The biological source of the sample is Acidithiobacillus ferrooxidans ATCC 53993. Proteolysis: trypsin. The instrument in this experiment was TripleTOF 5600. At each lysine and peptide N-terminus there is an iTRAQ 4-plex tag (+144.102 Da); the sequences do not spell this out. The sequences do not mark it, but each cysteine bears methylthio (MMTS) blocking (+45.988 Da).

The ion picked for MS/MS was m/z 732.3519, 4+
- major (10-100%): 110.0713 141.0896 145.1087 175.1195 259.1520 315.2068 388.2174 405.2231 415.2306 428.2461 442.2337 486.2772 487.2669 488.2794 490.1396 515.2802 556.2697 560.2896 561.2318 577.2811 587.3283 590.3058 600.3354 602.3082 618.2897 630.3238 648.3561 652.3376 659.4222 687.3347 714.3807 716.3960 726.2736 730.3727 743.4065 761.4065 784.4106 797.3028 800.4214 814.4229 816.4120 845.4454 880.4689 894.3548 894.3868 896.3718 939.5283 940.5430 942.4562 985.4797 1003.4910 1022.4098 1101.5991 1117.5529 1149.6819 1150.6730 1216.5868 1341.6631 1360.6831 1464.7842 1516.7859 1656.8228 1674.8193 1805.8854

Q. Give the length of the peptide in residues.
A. The peptide is 27 residues long.

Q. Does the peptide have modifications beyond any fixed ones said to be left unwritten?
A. None.

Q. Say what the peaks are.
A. y1 +R 175.1195; y3 +VM 405.2231; y5 +GD 577.2811; y6 +C 726.2736; y7 +A 797.3028; y8 +P 894.3548; y10 +GA 1022.4098; b1 +N 259.1520; b4 +VGA 486.2772; b6 +LD 714.3807; b8 +KD 1101.5991; b10^2+ +DS 652.3376; b11 +G 1360.6831; b12^2+ +V 730.3727; b13 +G 1516.7859; b15 +TG 1674.8193; b16 +M 1805.8854; b14-H2O^2+ 800.4214; b15-H2O 1656.8228; PACGD internal 490.1396; whole tag 145.1087

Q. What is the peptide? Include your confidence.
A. NVGALDKDDSGVGTGMVGAPACGDVMR
ID confidence: 0.99

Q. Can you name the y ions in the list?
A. y1, y3, y5, y6, y7, y8 and y10.

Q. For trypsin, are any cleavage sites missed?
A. 1, after K7.

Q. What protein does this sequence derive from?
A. Iron-sulfur cluster assembly scaffold protein IscU (DN052_04290, A0A2W1KK90), residues 16 to 42.

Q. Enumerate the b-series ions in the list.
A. b1, b4, b6, b8, b10, b11, b12, b13, b15 and b16.